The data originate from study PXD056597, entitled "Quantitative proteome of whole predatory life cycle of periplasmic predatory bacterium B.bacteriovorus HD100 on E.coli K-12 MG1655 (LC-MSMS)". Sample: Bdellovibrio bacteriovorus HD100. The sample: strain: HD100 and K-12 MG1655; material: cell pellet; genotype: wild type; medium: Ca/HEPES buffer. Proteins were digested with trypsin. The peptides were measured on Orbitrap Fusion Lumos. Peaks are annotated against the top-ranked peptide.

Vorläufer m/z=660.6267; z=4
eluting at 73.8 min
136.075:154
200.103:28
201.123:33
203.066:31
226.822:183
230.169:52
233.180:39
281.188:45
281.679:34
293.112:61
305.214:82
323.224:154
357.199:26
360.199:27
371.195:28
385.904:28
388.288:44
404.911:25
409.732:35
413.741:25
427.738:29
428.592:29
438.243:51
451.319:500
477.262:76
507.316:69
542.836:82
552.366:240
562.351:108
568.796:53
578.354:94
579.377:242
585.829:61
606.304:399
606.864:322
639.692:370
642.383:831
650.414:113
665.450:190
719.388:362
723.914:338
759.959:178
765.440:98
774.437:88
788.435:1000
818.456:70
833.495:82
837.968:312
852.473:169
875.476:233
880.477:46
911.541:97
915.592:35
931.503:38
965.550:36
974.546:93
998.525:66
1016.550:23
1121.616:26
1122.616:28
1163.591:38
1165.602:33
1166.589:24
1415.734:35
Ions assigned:
451.319,y1 +K[TMTpro]
579.377,y2 +Q
650.414,y3 +A
765.440,y4 +D
852.473,y5 +S
965.550,y6 +L
507.316,b3^2 +[TMTpro]-FK[TMTpro]E
542.836,b4^2 +A
578.354,b5^2 +A
606.864,b6^2 +G
642.383,b7^2 +A
723.914,b8^2 +Y
788.435,b9^2 +E
837.968,b10^2 +V
562.351,y2-NH3
281.679,y2-NH3^2
200.103,AQ internal
201.123,LS internal
203.066,SD internal
293.112,YE internal
136.075,Imm-Y
305.214,tag ion
ID: [TMTpro]-FK[TMTpro]EAAGAYEVLSDAQK[TMTpro]
Chance of being right: 0.99
Competing matches: none
Elemental formula: C101[13C]21H194N22[15N]6O35; Mass error: -0.4 ppm; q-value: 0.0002; Taxon: Bdellovibrio bacteriovorus; Precursor neutral mass: 2638.478 Da; Residues whose order the peaks leave open: F1-E3